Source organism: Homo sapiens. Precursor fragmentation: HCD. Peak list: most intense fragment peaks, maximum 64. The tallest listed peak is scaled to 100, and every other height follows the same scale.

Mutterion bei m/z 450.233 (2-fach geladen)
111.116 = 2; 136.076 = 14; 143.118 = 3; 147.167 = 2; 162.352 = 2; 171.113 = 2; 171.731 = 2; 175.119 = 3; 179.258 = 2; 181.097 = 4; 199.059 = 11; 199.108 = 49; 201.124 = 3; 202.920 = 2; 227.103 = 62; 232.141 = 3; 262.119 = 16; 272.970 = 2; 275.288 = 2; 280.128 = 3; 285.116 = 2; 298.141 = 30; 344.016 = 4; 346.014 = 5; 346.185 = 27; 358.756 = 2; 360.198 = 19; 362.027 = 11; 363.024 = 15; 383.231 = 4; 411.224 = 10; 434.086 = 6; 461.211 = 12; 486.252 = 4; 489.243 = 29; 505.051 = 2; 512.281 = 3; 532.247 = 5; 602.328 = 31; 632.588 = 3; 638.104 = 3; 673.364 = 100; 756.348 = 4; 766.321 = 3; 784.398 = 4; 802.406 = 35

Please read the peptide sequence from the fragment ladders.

Precursor m/z = 450.233, charge = 2+, neutral mass = 898.451 Da.

The y series is read from the C-terminus and starts from water plus a proton (19.018):
y1 175.119: +156.101 = R
y2 232.141: +57.022 = G
y3 360.198: +128.057 = Q
y4 489.243: +129.045 = E
y5 602.328: +113.085 = L/I
y6 673.364: +71.036 = A
y7 802.406: +129.042 = E
Step from the final y ion to the whole peptide (MH+): 97.05 = P

Start at 1.007 (a proton) and follow the b series from the N-terminus:
b2 227.103: +226.096 = a gap that could be E + P
b3 298.141: +71.038 = A
b4 411.224: +113.083 = L/I

The matching sequence is PEALEQGR, which has a calculated mass of 898.451 Da. Caveat: nothing in these steps tells L from I.

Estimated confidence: confident
Assignments:
175.119 → y1
199.108 → a2
227.103 → b2
232.141 → y2
280.128 → b3-H2O
298.141 → b3
360.198 → y3
383.231 → a4
411.224 → b4
489.243 → y4
602.328 → y5
673.364 → y6
784.398 → y7-H2O
802.406 → y7